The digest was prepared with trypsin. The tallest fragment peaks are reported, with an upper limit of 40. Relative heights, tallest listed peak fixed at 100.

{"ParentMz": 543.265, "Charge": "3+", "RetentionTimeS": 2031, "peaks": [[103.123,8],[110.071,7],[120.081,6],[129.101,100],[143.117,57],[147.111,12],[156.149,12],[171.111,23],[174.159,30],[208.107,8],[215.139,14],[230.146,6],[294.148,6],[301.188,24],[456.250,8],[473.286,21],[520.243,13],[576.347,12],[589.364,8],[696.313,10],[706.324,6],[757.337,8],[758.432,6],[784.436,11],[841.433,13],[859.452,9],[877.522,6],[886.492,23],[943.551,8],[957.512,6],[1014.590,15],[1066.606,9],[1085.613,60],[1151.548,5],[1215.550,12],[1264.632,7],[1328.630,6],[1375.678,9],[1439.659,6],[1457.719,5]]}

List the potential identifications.
AVEIGSLDHWPEM(ox)K
Confidence: confident, 99%
Other candidates: none close

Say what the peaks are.
- 147.111: y1
- 294.148: y2
- 520.243: y4
- 706.324: y5
- 1215.550: y10
- 1328.630: y11
- 171.111: b2
- 129.101: y1-H2O
- 1151.548: y10-CH4SO
- 1264.632: y11-CH4SO
- 1439.659: y12-H2O
- 143.117: a2
- 110.071: Imm-H

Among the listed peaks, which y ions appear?
y1, y2, y4, y5, y10 and y11.